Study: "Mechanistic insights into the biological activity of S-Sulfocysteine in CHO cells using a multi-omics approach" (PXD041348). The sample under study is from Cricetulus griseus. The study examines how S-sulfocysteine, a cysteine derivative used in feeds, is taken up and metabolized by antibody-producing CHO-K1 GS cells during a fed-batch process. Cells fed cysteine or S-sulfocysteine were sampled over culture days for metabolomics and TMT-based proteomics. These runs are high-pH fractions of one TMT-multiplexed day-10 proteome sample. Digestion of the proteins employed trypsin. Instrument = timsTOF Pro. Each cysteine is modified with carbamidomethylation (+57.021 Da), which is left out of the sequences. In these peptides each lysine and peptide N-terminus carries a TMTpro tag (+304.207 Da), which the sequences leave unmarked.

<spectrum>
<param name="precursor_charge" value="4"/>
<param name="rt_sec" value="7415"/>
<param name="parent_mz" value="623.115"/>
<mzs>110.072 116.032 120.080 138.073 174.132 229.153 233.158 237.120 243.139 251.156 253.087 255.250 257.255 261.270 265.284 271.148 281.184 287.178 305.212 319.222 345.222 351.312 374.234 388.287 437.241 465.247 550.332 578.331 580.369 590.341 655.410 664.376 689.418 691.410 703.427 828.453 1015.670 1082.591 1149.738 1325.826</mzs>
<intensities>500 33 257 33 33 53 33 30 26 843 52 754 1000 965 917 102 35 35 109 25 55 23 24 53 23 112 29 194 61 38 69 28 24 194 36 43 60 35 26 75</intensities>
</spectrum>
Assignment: CILHFKPCGLFGK, probable, 90%
Mods: only the fixed ones | Formula: C97[13C]21H188N22[15N]6O25S2 | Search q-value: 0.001 | Neutral mass: 2488.431 Da | Residues whose order the peaks leave open: H4-K6, P7-L10, F11-K13
Ions assigned:
110.072 → imm H
120.080 → imm F
305.212 → cleaved tag
465.247 → b1
550.332 → a2
578.331 → b2
655.410 → y3
691.410 → b3
1082.591 → y7